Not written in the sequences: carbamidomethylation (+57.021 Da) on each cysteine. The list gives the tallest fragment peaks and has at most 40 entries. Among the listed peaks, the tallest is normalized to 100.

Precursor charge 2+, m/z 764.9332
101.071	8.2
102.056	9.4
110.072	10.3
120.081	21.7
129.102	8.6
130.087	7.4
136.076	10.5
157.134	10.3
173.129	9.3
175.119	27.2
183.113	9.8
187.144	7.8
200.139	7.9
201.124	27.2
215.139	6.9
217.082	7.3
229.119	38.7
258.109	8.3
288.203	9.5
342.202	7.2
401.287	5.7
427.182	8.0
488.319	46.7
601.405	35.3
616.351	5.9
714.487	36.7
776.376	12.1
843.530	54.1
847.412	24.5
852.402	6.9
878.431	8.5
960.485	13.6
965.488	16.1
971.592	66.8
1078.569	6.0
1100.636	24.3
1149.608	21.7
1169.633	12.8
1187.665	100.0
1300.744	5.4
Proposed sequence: LDISEQELLSLLR
Confidence: 0.99
Modifications: none; Theoretical neutral mass: 1527.8508 Da; Intensity explained: 68%; Cleavages seen: 11 of 12; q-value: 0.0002; Protein's organism: Trypanosoma brucei
Assignments:
101.071	8.2 "imm. Q"
102.056	9.4 "imm. E"
110.072	10.3 "?"
120.081	21.7 "?"
129.102	8.6 "?"
130.087	7.4 "?"
136.076	10.5 "?"
157.134	10.3 "?"
173.129	9.3 "?"
175.119	27.2 "y1+"
183.113	9.8 "?"
187.144	7.8 "?"
200.139	7.9 "?"
201.124	27.2 "a2+"
215.139	6.9 "?"
217.082	7.3 "int. SE"
229.119	38.7 "b2+"
258.109	8.3 "int. EQ"
288.203	9.5 "y2+"
342.202	7.2 "b3+"
401.287	5.7 "y3+"
427.182	8.0 "?"
488.319	46.7 "y4+"
601.405	35.3 "y5+"
616.351	5.9 "?"
714.487	36.7 "y6+"
776.376	12.1 "?"
843.530	54.1 "y7+"
847.412	24.5 "?"
852.402	6.9 "?"
878.431	8.5 "?"
960.485	13.6 "?"
965.488	16.1 "?"
971.592	66.8 "y8+"
1078.569	6.0 "?"
1100.636	24.3 "y9+"
1149.608	21.7 "?"
1169.633	12.8 "?"
1187.665	100.0 "y10+"
1300.744	5.4 "y11+"

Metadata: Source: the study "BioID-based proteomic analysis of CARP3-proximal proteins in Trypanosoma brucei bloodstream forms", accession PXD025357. Source organism: Trypanosoma brucei. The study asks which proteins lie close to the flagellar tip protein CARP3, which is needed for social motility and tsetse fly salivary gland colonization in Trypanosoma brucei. The sample: material: cells; time: bloodstream form. Digestion: trypsin. Data acquired on Q Exactive. Peaks come from MaxQuant's processed lists, in which most multiply charged fragments are given as 1+.